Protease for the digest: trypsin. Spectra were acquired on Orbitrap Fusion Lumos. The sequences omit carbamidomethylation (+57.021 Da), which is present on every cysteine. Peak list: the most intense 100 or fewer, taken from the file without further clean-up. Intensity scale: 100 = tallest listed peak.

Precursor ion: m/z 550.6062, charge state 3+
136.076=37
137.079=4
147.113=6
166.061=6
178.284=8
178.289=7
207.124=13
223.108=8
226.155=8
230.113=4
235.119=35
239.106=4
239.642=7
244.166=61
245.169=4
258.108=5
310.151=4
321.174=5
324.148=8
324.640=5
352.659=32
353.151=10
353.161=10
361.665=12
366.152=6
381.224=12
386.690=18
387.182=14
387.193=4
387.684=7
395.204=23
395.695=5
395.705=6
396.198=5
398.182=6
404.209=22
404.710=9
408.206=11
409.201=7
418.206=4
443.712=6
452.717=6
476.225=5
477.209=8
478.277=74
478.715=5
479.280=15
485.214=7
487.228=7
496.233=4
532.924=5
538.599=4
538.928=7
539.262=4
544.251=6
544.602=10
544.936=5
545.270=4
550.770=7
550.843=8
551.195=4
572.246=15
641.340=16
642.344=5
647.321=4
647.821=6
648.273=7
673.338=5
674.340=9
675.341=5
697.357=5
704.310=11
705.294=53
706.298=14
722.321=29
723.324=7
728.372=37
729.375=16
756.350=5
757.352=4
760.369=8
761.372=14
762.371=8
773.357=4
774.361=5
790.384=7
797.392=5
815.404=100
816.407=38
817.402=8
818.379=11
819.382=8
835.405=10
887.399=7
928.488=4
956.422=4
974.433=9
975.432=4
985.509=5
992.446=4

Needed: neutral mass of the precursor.
1648.797 Da, obtained as 3 × (m/z − 1.00728).

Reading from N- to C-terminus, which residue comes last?
The residue is lysine (K).

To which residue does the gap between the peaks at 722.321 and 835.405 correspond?
The step is 113.084; leucine or isoleucine (L/I) has residue mass 113.084 and matches it.

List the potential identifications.
QEVHGNGLSSYPHPK
Certainty: 99%

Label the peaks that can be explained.
147.113: y1+, 244.166: y2+, 381.224: y3+, 478.277: y4+, 239.642: y4++, 641.340: y5+, 321.174: y5++, 728.372: y6+, 815.404: y7+, 408.206: y7++, 928.488: y8+, 985.509: y9+, 647.321: y12++, 761.372: y14++, 258.108: b2+, 722.321: b7+, 361.665: b7++, 835.405: b8+, 418.206: b8++, 226.155: y2-H2O+, 797.392: y7-H2O+, 476.225: b4-H2O+, 477.209: b4-NH3+, 239.106: b4-NH3++, 648.273: b6-NH3+, 324.148: b6-H2O++, 324.640: b6-NH3++, 704.310: b7-H2O+, 705.294: b7-NH3+, 352.659: b7-H2O++, 353.151: b7-NH3++, 818.379: b8-NH3+, 409.201: b8-H2O++, 452.717: b9-H2O++, 992.446: b10-NH3+, 496.233: b10-H2O++, 230.113: a2+, 544.602: p-H2O+++, 207.124: internal-PH-CO, 235.119: internal-PH, 366.152: internal-HGNG, 398.182: internal-YPH, 485.214: internal-SYPH, 136.076: imm(Y), 137.079: imm(Y) isotope, 245.169: y2+ isotope, 353.161: b7-H2O++ isotope, 479.280: y4+ isotope, 544.936: p-H2O+++ isotope, 545.270: p-H2O+++ 2nd isotope, 642.344: y5+ isotope, 647.821: y12++ isotope, 706.298: b7-NH3+ isotope, 723.324: b7+ isotope, 729.375: y6+ isotope, 816.407: y7+ isotope, 819.382: b8-NH3+ isotope

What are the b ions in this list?
b2, b7 and b8.